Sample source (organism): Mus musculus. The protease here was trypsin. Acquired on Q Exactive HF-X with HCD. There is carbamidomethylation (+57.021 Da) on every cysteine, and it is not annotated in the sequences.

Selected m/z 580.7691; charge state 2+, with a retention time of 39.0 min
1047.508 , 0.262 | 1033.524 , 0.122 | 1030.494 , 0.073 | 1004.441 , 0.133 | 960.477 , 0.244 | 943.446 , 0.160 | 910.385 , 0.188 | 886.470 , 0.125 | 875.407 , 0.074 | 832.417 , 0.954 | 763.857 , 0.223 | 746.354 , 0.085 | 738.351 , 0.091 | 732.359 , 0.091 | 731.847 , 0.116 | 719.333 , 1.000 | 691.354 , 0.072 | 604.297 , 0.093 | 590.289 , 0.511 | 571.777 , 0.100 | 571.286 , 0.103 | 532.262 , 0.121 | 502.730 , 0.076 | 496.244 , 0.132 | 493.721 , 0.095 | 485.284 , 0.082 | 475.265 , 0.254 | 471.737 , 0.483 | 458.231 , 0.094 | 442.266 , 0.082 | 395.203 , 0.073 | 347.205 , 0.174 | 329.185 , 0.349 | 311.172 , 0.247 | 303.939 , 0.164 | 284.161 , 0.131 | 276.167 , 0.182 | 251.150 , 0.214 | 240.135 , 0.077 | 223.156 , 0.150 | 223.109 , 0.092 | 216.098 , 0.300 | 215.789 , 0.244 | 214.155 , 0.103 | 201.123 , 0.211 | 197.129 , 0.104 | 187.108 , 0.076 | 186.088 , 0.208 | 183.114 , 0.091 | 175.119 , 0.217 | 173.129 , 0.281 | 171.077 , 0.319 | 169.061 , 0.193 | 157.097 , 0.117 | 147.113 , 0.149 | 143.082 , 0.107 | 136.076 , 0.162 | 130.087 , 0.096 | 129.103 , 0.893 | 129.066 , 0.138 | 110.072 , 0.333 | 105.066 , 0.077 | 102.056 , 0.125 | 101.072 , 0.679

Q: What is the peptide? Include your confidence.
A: GVEEDVHYGR
Match confidence: 99%

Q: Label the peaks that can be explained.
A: 129.103: a2+; 110.072: imm. H; 175.119: y1+; 136.076: imm. Y; 1004.441: y8+; 102.056: imm. E; 532.262: y4+; 157.097: b2+; 493.721: b9++; 746.354: y6+; 502.730: y8++; 875.407: y7+; 395.203: y3+
Looks chimeric with: LSQLEDQATR, charge 2, m/z 580.80; its peaks: 201.123: b2+; 276.167: y2+; 347.205: y3+; 442.266: b4+; 475.265: y4+; 590.289: y5+; 719.333: y6+; 832.417: y7+; 960.477: y8+; 1047.508: y9+